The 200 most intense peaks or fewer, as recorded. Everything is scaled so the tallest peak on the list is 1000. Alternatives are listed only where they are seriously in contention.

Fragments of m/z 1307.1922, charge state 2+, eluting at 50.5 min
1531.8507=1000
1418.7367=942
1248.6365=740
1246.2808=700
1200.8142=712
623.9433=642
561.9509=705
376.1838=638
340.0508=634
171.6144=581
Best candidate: IQSLSPEEVVLAVDLVNADEFVAR [60%] / anything else [40%]
Annotated peaks: 1418.7367 is y13, 1248.6365 is y11, 376.1838 is int EFV

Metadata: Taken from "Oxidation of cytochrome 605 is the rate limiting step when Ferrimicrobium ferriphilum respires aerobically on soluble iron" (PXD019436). Derived from Ferrimicrobium acidiphilum DSM 19497. The sample: strain: DSM 19497; material: cells. The digestion used trypsin. Instrument used: Orbitrap Fusion. Fragmentation used: HCD.